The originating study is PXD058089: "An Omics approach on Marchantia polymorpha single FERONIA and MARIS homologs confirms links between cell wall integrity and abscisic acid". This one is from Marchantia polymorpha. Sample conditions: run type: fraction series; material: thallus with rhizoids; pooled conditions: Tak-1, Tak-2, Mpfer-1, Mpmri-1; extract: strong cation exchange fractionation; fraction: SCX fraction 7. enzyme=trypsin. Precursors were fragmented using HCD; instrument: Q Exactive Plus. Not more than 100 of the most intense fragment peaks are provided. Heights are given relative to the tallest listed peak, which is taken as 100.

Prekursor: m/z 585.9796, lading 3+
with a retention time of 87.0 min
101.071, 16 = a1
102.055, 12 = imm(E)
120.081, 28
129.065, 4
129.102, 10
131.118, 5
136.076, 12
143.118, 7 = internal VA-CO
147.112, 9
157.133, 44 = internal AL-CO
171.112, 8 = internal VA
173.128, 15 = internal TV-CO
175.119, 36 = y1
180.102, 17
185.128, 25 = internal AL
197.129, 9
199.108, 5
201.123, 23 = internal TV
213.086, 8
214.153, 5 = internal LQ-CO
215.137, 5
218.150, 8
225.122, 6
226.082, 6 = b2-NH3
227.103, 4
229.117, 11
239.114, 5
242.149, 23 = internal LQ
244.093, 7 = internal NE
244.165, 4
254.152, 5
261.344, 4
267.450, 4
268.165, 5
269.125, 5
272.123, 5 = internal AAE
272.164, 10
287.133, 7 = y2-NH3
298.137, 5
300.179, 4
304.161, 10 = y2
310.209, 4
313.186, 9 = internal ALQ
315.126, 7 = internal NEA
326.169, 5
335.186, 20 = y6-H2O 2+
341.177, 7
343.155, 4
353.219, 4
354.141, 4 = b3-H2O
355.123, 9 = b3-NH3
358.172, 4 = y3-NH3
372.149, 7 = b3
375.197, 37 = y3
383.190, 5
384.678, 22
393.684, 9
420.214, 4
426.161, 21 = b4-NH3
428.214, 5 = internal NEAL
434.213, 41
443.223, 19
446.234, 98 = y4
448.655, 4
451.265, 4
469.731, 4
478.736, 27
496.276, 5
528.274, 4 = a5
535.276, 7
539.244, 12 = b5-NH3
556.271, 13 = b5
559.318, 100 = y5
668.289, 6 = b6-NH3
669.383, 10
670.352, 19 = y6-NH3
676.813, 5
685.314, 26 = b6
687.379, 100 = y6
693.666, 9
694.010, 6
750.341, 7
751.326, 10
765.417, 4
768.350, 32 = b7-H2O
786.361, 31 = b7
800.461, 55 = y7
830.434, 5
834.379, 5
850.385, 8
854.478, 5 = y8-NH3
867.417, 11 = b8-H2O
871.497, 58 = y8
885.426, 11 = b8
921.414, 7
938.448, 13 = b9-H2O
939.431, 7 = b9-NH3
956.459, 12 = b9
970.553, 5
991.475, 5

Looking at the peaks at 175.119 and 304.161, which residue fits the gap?
The spacing of 129.042 matches glutamate (E), whose residue mass is 129.043.

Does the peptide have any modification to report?
No, none to report.

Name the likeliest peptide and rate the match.
QNEALETVALQLAAER
Conf.: very high